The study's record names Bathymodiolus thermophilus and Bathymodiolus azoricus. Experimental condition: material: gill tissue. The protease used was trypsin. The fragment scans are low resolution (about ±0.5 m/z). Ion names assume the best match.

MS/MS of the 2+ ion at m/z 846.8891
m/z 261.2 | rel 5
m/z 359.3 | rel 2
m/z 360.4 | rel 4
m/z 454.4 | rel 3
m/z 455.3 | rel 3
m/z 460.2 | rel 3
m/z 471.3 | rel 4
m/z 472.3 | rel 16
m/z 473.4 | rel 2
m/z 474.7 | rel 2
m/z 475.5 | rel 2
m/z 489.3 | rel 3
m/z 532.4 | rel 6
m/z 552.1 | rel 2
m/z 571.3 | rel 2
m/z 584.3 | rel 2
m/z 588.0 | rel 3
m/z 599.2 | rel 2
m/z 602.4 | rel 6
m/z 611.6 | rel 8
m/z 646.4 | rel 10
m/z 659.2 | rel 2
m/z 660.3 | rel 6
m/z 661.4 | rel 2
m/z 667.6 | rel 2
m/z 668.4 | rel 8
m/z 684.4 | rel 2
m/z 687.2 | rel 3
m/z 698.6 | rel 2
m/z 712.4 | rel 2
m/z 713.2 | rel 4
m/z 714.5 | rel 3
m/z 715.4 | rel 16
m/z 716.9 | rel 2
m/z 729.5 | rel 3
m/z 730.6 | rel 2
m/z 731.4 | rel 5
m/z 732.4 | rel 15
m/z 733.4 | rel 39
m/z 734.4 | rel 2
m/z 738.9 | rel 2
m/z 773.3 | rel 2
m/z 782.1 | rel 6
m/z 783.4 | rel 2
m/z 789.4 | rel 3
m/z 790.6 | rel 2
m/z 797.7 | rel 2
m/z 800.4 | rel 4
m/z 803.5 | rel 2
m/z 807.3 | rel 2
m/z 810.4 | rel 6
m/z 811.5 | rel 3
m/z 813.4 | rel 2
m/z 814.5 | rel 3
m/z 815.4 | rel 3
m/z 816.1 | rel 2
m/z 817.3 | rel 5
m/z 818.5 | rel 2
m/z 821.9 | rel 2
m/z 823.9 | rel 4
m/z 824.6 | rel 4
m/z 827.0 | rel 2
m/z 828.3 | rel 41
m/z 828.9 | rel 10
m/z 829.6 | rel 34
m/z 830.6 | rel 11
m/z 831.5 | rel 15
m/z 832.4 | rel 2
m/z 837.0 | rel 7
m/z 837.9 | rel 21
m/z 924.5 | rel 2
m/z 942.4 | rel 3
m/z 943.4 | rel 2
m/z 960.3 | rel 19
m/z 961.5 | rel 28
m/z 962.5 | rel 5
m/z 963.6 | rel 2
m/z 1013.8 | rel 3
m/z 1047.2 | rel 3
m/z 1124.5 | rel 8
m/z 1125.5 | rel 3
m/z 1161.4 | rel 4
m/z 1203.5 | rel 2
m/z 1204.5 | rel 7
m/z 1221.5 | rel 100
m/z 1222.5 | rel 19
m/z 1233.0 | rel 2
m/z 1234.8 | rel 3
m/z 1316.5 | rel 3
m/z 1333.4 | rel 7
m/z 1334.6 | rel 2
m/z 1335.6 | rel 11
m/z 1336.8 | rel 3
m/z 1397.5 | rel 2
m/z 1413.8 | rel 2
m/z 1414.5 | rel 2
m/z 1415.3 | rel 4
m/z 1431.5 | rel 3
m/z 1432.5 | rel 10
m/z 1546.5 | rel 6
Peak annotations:
* 261.2 = y2
* 360.4 = y3
* 532.4 = y5
* 646.4 = y6
* 733.4 = y7
* 961.5 = y9
* 1124.5 = y10
* 1221.5 = y11
* 1335.6 = y12
* 472.3 = b4
* 732.4 = b6
* 960.3 = b8
* 1161.4 = b10
* 1333.4 = b12
* 1432.5 = b13
* 1546.5 = b14
* 831.5 = y8-NH3
* 1203.5 = y11-H2O
* 1204.5 = y11-NH3
* 552.1 = b5-NH3
* 828.3 = b7-NH3
* 942.4 = b8-H2O
* 1316.5 = b12-NH3
* 1414.5 = b13-H2O
* 715.4 = b6-NH3 or y7-H2O
* 837.9 = precursor-H2O^2+
* 473.4 = b4 13C
* 734.4 = y7 13C
* 832.4 = y8-NH3 13C
* 962.5 = y9 13C
* 1125.5 = y10 13C
* 1222.5 = y11 13C
* 1336.8 = y12 13C
Matches: {"LDENPYIDSNGDVNK": "99%"}
Modified residues: none | Elemental formula: C71H109N19O29 | Calculated monoisotopic mass: 1691.7639 Da | Precursor mass error: -0.1 ppm | Share of listed intensity explained: 64% | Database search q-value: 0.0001 | Order not shown by the fragments: L1-E3, I7-D8, G11-D12